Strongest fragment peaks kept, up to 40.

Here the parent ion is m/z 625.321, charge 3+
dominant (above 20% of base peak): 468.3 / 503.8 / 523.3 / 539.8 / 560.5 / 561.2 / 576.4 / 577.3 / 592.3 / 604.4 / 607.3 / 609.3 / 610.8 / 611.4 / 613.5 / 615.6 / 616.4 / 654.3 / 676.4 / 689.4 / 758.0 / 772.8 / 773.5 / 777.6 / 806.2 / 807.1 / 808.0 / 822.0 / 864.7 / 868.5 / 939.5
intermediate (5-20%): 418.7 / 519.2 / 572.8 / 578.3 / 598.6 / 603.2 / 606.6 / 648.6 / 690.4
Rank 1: IRPNPEEVADVMYVNK (secure, 99%)
Mods: none | Calculated mass: 1872.9404 Da | Cleavages seen: 7 of 15 | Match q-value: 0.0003 | Source protein: isopentenyl-diphosphate Delta-isomerase (KP509_11G073400, A0A8T2TZG0) | Taxon: Ceratopteris richardii
Fragment matches: 418.7 (b7^2+), 468.3 (b8^2+), 503.8 (b9^2+), 523.3 (y4), 561.2 (b10^2+ or b5-NH3), 610.8 (b11^2+), 654.3 (y5), 676.4 (b12^2+), 689.4 (b6-H2O), 758.0 (b13^2+), 864.7 (b15^2+), 868.5 (y7), 939.5 (y8)

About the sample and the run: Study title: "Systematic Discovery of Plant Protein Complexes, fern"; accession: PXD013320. Source species: Ceratopteris richardii. The protease here was trypsin. Spectra from Orbitrap Fusion. Fragments were measured at unit resolution, so match them within 0.5 m/z.